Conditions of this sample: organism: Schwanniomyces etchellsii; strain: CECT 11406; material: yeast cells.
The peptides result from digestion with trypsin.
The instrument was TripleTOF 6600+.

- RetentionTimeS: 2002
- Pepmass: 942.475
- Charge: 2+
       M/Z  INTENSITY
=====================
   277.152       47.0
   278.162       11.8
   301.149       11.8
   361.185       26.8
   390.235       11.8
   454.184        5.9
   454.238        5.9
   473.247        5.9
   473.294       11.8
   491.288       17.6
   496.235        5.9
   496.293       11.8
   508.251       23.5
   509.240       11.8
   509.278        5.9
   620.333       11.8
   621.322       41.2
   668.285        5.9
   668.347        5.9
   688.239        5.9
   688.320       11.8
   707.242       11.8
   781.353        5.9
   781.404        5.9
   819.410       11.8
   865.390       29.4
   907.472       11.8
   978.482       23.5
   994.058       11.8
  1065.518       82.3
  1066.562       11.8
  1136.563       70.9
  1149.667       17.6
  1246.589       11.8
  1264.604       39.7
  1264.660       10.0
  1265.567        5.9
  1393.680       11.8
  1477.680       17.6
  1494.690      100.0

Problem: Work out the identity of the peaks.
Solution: y3 +EGR at 361.185, y4 +F at 508.251, y5 +I at 621.322, y7 +DE at 865.390, y8 +I at 978.482, y9 +S at 1065.518, y10 +A at 1136.563, y11 +Q at 1264.604, y12 +E at 1393.680, y13 +T at 1494.690, b2 +YL at 277.152, b3 +I at 390.235, b4 +T at 491.288, b5 +E at 620.333, b7 +QA at 819.410, y12-18^2 at 688.320, y13-17 at 1477.680, b11-17 at 1246.589

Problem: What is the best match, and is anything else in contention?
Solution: YLITEQASIDEIFEGR (confident)